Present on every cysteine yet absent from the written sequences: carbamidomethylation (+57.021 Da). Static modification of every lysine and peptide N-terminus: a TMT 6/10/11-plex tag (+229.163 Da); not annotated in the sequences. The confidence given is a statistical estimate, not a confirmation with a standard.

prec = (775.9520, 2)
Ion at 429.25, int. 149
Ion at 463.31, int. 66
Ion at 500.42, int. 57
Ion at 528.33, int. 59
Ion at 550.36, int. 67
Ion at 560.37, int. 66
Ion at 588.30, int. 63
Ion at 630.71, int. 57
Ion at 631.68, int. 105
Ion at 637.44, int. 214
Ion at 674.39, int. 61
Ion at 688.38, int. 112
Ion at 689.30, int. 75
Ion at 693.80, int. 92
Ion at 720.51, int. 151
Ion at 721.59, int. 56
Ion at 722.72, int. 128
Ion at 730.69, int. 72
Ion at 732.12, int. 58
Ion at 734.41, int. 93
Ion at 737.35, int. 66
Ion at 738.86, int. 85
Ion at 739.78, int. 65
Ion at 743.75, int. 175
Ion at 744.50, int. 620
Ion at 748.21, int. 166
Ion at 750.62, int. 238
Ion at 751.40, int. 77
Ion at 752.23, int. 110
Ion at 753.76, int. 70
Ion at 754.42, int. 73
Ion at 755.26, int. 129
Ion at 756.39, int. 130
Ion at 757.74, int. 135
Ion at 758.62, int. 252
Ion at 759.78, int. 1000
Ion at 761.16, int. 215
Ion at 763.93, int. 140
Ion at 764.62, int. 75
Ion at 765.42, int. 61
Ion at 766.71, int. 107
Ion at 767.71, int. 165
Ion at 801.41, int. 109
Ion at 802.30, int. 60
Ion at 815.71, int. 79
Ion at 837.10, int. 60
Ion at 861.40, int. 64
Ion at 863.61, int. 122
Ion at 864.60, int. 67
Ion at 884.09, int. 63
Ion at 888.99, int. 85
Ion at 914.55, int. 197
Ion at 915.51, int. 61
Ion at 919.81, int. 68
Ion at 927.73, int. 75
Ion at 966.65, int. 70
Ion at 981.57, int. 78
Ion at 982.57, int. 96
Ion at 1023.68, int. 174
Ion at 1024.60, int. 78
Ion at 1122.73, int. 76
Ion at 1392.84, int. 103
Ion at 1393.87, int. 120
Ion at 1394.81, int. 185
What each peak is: y2 463.31, y3 550.36, y4 637.44, y5 750.62, y6 863.61, y7 1023.68, y8 1122.73, b2 429.25, b3 528.33, b4 688.38, b5 801.41, b6 914.55, a3 500.42, b5 isotope 802.30, y6 isotope 864.60, b6 isotope 915.51, y7 isotope 1024.60
Best candidate: AQVCLISSSK
Reliability: 0.99
Modified residues: only the fixed ones | Formula: C61[13C]8H121N15[15N]2O20S | Theoretical neutral mass: 1549.8904 Da | Share of listed intensity explained: 24% | Cleavages seen: 7 of 9 | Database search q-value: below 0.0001 | Protein match: General transcription factor 3C polypeptide 3 (GTF3C3, Q9Y5Q9) | Residues: 571-580 | Organism: Homo sapiens

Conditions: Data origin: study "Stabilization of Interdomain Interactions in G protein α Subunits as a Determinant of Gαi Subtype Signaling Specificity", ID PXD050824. Taxonomy: Homo sapiens. The protease used was trypsin. The mass spectrometer used was Orbitrap Fusion, with CID as the fragmentation method. Fragment masses are of low resolution, good to about 0.5 m/z.